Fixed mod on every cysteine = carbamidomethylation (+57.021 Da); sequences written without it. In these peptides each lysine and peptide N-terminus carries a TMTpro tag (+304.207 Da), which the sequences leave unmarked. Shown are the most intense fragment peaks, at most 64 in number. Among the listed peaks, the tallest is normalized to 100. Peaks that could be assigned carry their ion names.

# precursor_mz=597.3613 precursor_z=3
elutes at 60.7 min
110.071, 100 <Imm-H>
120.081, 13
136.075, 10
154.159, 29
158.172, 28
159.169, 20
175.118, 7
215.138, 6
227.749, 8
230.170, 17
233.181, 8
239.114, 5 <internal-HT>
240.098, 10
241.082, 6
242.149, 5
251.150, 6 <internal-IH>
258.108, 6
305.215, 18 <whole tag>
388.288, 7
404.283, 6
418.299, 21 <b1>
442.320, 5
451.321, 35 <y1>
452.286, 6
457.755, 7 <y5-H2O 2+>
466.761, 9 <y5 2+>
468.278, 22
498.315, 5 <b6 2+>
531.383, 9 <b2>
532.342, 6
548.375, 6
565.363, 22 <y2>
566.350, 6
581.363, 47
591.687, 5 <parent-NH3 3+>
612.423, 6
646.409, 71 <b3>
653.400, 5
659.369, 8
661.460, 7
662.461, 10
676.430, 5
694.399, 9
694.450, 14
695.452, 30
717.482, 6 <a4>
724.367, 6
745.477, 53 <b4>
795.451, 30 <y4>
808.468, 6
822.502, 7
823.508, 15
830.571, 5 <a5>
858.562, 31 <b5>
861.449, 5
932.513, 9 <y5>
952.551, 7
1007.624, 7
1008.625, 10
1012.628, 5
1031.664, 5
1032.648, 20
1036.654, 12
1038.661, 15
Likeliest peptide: LLDVIHTENK - near certain
Mods: only the fixed ones | Chemical formula: C68[13C]14H138N16[15N]4O23 | Precursor error: +1.4 ppm | Matched intensity: 47% | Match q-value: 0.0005 | Protein: Cyclin-dependent kinase 2 (CDK2, P24941) | Organism: Homo sapiens | Neutral mass: 1789.062 Da | Order not fixed by the main ion series: T7-E8

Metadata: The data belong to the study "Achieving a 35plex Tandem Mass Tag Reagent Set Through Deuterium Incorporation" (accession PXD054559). The sample under study is from Homo sapiens. Conditions of this sample: material: cells. Digestion was done with trypsin. Fragmentation type: HCD.